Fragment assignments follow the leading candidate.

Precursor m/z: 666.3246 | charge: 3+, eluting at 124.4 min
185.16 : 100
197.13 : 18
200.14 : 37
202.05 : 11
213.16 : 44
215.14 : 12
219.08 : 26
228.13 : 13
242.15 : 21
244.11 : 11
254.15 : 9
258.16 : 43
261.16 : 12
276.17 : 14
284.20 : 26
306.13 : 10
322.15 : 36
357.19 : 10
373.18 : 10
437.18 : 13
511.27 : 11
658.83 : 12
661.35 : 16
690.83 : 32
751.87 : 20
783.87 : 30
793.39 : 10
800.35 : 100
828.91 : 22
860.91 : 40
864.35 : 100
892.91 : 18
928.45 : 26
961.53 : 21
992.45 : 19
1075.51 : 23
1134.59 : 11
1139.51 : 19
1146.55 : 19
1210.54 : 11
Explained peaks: a2+ = 185.16; b2+ = 213.16; int AM(+15.99) = 219.08; int GLA = 242.15; int WG = 244.11; y2-CH4SO+ = 258.16; int FK = 276.17; b3+ = 284.20; y2+ = 322.15; int WGL = 357.19; y3-CH4SO+ = 373.18; y3+ = 437.18; y12-CH4SO++ = 658.83; y12++ = 690.83; y13-CH4SO++ = 751.87; y13++ = 783.87; y7-CH4SO+ = 800.35; y15-CH4SO++ = 860.91; y7+ = 864.35; y15++ = 892.91; y8-CH4SO+ = 928.45; y8+ = 992.45; y9-CH4SO+ = 1075.51; y9+ = 1139.51; y10-CH4SO+ = 1146.55; y10+ = 1210.54
Sequence: VIAM(+15.99)WGLAFKPNTDDM(+15.99)R
Assignment confidence: secure
Not ruled out: -
PTMs: oxidation on M4 and oxidation on M16 | Calculated monoisotopic mass: 1995.9547 Da | Error: -1.3 ppm | Explained intensity: 79% | Cleavages seen: 10 of 16 | Protein: UDP-glucose 6-dehydrogenase (CT1177, Q8KD77) | Location: 318-334 | Taxon: Chlorobaculum tepidum | Observed mass: 1995.952 Da | Residues the ladder does not order: V1-I2, G6-L7, P11-D14, M16-R17

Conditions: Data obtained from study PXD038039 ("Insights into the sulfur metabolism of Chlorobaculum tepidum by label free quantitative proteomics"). The sample derives from Chlorobaculum tepidum TLS. Recorded for this sample: material: whole cell lysate; time: 40 hours post incubation. Digested with trypsin. These are HCD spectra.